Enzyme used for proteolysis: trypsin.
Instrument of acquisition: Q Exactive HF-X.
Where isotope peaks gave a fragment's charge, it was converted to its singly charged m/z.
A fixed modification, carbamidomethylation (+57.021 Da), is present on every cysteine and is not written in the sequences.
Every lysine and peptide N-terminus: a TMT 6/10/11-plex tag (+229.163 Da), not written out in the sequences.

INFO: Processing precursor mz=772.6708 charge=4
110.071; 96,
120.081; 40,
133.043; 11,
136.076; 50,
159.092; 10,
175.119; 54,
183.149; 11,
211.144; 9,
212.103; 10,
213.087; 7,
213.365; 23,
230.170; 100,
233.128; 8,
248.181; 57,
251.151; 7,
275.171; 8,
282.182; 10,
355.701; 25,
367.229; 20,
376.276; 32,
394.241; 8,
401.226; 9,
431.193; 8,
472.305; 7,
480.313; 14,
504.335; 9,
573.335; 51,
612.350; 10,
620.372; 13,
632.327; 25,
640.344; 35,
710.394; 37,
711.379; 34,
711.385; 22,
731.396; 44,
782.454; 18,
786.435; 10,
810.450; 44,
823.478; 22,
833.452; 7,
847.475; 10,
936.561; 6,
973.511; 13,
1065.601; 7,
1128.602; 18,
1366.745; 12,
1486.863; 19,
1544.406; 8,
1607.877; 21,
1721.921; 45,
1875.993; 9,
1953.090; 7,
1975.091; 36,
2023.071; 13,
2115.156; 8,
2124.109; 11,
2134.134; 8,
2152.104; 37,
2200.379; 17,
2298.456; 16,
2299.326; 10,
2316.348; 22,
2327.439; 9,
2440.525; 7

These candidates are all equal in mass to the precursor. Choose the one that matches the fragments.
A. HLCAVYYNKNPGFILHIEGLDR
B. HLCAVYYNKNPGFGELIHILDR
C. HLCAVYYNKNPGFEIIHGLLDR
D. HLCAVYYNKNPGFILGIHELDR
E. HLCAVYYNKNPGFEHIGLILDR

Choice C, HLCAVYYNKNPGFEIIHGLLDR. Count of matched b and y ions: 14 for A, 14 for B, 20 for C, 14 for D and 16 for E.

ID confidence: high
Fragment annotation:
intact tag: 230.170
immonium H: 110.071
y1+: 175.119
y5+: 573.335
immonium Y: 136.076
b10+: 1721.921
b5+: 810.450
immonium F: 120.081
y6+: 710.394
b14+: 2152.104
b3+: 640.344
b4+: 711.379
y6++: 355.701
y7+: 823.478
b9+: 1607.877
b1+: 367.229
a5+: 782.454
b2+: 480.313
b13+: 2023.071
b6+: 973.511
y12+: 1366.745
a14+: 2124.109
immonium C(cam): 133.043
a3+: 612.350
NP internal: 212.103
b12+: 1875.993
PGFE internal: 431.193
y16+: 2115.156
IH internal: 251.151
NK internal: 472.305
y9+: 1065.601
y8+: 936.561